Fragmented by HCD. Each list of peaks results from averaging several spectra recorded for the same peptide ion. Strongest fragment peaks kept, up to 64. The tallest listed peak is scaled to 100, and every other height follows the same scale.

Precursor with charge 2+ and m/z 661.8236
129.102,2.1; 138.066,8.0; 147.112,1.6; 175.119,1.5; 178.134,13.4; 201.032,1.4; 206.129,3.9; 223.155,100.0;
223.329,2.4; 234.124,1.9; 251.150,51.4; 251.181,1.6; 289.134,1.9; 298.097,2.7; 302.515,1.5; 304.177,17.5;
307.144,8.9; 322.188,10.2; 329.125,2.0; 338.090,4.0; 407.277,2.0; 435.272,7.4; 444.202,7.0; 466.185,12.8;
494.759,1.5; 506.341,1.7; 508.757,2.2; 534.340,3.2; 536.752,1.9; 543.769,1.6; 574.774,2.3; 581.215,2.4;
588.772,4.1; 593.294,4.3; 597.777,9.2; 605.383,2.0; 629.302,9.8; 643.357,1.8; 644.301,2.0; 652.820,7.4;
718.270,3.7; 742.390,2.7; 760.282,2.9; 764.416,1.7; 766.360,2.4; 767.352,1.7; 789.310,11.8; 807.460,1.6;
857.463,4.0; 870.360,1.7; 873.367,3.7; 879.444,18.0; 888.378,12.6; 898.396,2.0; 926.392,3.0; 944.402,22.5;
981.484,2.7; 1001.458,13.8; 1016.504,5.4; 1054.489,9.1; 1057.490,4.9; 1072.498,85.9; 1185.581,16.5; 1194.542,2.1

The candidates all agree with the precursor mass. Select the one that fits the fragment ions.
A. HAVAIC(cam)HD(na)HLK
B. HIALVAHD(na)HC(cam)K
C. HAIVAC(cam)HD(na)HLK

B, sequence HIALVAHD(na)HC(cam)K. Matched b and y ions per candidate: 6 for A, 21 for B and 7 for C.

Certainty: secure
Annotated peaks: [(147.112, "y(1)+"), (307.144, "y(2)+"), (444.202, "y(3)+"), (581.215, "y(4)+"), (718.270, "y(5)+"), (789.310, "y(6)+"), (888.378, "y(7)+"), (1001.458, "y(8)+"), (1072.498, "y(9)+"), (536.752, "y(9)++"), (1185.581, "y(10)+"), (593.294, "y(10)++"), (251.150, "b(2)+"), (322.188, "b(3)+"), (435.272, "b(4)+"), (534.340, "b(5)+"), (605.383, "b(6)+"), (879.444, "b(8)+"), (1016.504, "b(9)+"), (508.757, "b(9)++"), (588.772, "b(10)++"), (129.102, "y(1)-H2O+"), (289.134, "y(2)-H2O+"), (870.360, "y(7)-H2O+"), (1054.489, "y(9)-H2O+"), (304.177, "b(3)-H2O+"), (223.155, "a(2)+"), (407.277, "a(4)+"), (506.341, "a(5)+"), (652.820, "prec-H2O++"), (298.097, "internal HC(cam)")]